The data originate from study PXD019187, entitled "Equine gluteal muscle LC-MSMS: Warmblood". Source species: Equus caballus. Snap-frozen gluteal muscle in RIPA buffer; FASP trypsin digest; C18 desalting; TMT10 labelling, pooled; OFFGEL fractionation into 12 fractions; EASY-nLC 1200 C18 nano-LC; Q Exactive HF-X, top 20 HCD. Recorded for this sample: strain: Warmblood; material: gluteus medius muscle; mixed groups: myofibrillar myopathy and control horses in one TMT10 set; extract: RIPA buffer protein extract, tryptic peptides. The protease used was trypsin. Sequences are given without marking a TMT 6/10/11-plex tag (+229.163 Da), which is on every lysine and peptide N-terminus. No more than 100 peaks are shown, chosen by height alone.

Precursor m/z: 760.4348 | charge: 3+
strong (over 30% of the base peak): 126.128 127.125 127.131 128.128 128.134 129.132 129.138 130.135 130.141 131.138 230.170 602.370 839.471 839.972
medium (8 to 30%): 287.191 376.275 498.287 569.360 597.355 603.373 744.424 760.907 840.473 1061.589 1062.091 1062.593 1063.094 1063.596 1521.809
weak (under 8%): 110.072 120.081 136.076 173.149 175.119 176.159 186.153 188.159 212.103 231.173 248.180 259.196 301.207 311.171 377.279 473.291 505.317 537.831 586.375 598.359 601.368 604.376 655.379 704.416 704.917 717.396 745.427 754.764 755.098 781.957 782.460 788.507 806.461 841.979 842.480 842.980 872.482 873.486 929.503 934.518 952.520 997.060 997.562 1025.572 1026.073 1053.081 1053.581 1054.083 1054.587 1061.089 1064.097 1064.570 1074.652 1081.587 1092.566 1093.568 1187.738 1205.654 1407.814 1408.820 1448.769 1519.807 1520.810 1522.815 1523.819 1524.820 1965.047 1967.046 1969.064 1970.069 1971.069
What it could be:
1. GPNVFQGYLKDPEK | 0.99
Error: -4.6 ppm; Share of listed intensity explained: 81%; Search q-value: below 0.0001; Organism: Equus caballus; Observed mass: 2278.283 Da; Order not fixed by the main ion series: P2-N3
Peaks accounted for:
120.08,imm(F)
126.13,reporter ion
127.13,reporter ion
127.13,reporter ion
128.13,reporter ion
128.13,reporter ion
129.13,reporter ion
129.14,reporter ion
130.14,reporter ion
130.14,reporter ion
131.14,reporter ion
136.08,imm(Y)
212.10,internal PN
230.17,cleaved tag
231.17,cleaved tag M+1
259.20,a1
287.19,b1
311.17,internal PNV
376.28,y1
377.28,y1 M+1
473.29,internal KD
498.29,b3
505.32,y2
537.83,y5 2+
569.36,a4
586.38,internal LKD
597.36,b4
598.36,b4 M+1
602.37,y3
603.37,y3 M+1
604.38,y3 M+2
704.42,y8 2+
704.92,y8 2+ M+1
717.40,y4
744.42,b5
745.43,b5 M+1
754.76,parent-NH3 3+
755.10,parent-NH3 3+ M+1
781.96,b10 2+
782.46,b10 2+ M+1
839.47,b11 2+
839.97,b11 2+ M+1
840.47,b11 2+ M+2
841.98,y10 2+
842.48,y10 2+ M+1
842.98,y10 2+ M+2
872.48,b6
873.49,b6 M+1
929.50,b7
952.52,b13 2+
997.06,y13 2+
997.56,y13 2+ M+1
1064.57,a8
1074.65,y5
1092.57,b8
1093.57,b8 M+1
1187.74,y6
1205.65,b9
1407.81,y8
1408.82,y8 M+1